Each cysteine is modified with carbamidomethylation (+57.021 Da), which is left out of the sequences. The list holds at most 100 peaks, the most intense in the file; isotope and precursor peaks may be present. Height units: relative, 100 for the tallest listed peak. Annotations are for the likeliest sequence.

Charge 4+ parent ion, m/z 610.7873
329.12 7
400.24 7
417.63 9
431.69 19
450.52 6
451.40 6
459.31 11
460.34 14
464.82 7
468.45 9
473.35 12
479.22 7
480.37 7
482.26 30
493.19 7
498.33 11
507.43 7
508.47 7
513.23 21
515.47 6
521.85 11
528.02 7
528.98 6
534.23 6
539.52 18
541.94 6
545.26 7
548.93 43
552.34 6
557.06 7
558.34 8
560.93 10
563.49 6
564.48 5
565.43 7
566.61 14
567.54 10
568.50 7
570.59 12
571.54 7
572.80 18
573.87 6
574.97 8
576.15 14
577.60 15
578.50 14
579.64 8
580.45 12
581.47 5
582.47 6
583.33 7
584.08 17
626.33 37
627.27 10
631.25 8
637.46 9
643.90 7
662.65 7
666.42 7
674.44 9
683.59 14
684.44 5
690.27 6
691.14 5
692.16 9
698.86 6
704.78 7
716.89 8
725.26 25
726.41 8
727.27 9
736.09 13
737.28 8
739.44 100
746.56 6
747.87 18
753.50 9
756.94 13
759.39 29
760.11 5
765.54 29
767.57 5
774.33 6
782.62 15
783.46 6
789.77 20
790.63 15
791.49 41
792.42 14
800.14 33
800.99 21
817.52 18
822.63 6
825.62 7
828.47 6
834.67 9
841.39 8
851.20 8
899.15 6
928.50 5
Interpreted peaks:
b3+: 329.12
b4+: 400.24
b8++: 431.69
b9++: 482.26
b5+: 513.23
y5+: 626.33
y5+ 13C: 627.27
b7+: 725.26
b7+ 13C: 726.41
y12++: 739.44
b13++: 756.94
y13++: 789.77
b14-H2O++: 791.49
b14++: 800.14
y7+: 841.39
y8+: 928.50
Call: RGDALPDHTPYCESSQPRPEK [confident]
Formula: C102H158N32O36S
Monoisotopic mass: 2439.1237 Da
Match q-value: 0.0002
Species: Mus musculus
Observed mass: 2439.120 Da

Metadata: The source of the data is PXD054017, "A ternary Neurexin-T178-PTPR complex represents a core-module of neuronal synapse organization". Species listed for the study: Mus musculus and Rattus norvegicus. Experimental condition: material: brain membrane fraction; treatment: affinity purification with anti-NRX3; method: Orbitrap Elite, CID top10. The protein sample was treated with trypsin for digestion. Expect fragment mass errors of up to 0.5 m/z.